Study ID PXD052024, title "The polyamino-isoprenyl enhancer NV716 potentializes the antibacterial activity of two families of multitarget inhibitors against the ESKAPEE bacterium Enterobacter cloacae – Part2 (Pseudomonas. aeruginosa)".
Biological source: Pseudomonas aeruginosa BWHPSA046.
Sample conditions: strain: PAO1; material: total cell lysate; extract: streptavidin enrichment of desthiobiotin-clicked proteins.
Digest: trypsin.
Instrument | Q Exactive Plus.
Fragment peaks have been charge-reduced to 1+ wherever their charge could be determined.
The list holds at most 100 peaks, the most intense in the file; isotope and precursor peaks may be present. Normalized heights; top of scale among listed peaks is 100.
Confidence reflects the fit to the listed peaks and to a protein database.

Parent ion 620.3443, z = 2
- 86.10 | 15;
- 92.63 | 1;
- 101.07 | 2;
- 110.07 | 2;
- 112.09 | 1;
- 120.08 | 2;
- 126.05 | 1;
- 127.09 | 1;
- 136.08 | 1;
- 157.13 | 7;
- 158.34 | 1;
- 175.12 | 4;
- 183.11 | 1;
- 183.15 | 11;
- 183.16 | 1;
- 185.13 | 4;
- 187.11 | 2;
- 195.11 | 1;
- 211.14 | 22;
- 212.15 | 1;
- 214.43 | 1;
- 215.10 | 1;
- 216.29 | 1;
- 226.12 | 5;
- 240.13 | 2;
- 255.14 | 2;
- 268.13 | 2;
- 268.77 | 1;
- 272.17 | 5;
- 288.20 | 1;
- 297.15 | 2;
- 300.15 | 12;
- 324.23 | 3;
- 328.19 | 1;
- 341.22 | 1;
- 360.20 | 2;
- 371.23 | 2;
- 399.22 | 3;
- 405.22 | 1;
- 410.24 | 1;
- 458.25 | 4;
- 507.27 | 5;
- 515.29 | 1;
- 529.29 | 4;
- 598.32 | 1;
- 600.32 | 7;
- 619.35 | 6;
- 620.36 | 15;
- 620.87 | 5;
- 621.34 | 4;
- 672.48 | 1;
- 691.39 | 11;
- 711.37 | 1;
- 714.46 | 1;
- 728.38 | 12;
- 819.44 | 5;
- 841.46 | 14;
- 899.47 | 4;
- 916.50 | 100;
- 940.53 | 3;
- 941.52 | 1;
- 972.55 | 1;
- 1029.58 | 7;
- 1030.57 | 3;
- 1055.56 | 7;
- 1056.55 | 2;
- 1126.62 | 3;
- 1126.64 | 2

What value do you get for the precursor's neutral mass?
Result 1238.674 Da; calc: (m/z − 1.00728) × 2.

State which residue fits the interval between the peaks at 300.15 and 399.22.
Here the gap is 99.07, a match for valine (V) with its residue mass of 99.07.

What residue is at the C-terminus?
Arginine, R.

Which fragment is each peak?
175.12 is y1 | 272.17 is y2 | 458.25 is y3 | 529.29 is y4 | 600.32 is y5 | 728.38 is y6 | 841.46 is y7 | 940.53 is y8 | 1055.56 is y9 | 185.13 is b2 | 300.15 is b3 | 399.22 is b4 | 255.14 is y2-NH3 | 157.13 is a2 | 371.23 is a4 | 328.19 is internal-LDV | 341.22 is internal-VLQ | 86.10 is imm. L/I | 101.07 is imm. Q | 112.09 is imm. R-NH3

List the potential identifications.
ALDVLQAAWPR - 99%